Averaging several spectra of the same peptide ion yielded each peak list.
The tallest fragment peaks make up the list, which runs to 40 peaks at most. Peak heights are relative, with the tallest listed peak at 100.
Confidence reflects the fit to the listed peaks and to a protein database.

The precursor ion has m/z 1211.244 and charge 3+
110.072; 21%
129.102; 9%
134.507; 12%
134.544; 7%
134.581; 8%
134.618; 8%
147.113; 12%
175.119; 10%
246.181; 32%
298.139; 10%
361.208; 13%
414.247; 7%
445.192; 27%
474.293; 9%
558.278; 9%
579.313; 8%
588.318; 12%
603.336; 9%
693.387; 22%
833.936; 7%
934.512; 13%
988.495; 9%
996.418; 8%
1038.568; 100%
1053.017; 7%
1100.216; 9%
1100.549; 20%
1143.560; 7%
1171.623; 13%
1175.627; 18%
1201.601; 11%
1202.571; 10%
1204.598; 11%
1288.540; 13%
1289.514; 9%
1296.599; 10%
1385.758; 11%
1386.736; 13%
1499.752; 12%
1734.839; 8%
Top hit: MAEGPFPEHYEPFETPLGTN[Deamidated]PLHPN[Deamidated]VISNPAAR
Est. probability: 30%
Runners-up: MAEGPFPEHYEPFETPLGTN[Deamidated]PLHPNVISN[Deamidated]PAAR (25%); MAEGPFPEHYEPFETPLGTNPLHPN[Deamidated]VISN[Deamidated]PAAR (5%)
The fragments leave the site open.
Assigned peaks, taking the likeliest candidate:
110.072; 21% immonium H
129.102; 9% unknown
134.507; 12% unknown
134.544; 7% unknown
134.581; 8% unknown
134.618; 8% unknown
147.113; 12% unknown
175.119; 10% y1
246.181; 32% unknown
298.139; 10% unknown
361.208; 13% unknown
414.247; 7% y4
445.192; 27% unknown
474.293; 9% unknown
558.278; 9% unknown
579.313; 8% unknown
588.318; 12% unknown
603.336; 9% unknown
693.387; 22% unknown
833.936; 7% unknown
934.512; 13% unknown
988.495; 9% unknown
996.418; 8% b9
1038.568; 100% unknown
1053.017; 7% unknown
1100.216; 9% unknown
1100.549; 20% unknown
1143.560; 7% unknown
1171.623; 13% unknown
1175.627; 18% unknown
1201.601; 11% unknown
1202.571; 10% unknown
1204.598; 11% unknown
1288.540; 13% b11
1289.514; 9% unknown
1296.599; 10% unknown
1385.758; 11% unknown
1386.736; 13% y13
1499.752; 12% unknown
1734.839; 8% unknown

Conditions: organism=Escherichia coli. Ion dissociation was performed by HCD.